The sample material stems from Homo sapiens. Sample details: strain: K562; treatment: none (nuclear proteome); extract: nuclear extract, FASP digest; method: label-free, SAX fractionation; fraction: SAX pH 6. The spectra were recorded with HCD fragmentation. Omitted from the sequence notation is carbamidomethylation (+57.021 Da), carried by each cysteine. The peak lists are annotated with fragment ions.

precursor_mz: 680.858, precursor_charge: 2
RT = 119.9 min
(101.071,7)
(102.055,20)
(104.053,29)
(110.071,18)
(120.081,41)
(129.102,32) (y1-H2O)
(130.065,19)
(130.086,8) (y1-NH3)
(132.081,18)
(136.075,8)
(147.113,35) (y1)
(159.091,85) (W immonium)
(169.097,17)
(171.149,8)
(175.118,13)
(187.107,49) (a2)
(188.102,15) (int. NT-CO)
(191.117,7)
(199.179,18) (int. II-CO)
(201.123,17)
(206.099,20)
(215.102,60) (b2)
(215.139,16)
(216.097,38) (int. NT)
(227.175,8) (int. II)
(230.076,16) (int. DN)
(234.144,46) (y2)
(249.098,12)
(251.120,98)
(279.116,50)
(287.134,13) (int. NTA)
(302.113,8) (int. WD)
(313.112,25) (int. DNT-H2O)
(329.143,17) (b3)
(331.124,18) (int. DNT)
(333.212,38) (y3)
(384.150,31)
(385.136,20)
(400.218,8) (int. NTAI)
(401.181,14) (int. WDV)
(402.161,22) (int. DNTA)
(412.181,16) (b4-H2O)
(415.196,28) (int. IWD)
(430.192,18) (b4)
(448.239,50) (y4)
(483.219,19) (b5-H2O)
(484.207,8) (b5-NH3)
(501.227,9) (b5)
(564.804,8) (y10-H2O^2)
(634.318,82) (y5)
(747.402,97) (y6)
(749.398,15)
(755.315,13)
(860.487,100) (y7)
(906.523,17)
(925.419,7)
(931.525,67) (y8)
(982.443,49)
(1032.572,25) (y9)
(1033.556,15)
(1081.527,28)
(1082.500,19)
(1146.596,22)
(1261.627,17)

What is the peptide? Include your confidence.
VDNTAIIWDVSK
Conf.: 99%

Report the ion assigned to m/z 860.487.
The ion y7 gives the peak at m/z 860.487; it corresponds to the last 7 residues (IIWDVSK), charge 1+.

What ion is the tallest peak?
mz=860.487; ion=y7; description=the last 7 residues (IIWDVSK), charge 1+

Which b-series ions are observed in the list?
b2, b3, b4 and b5.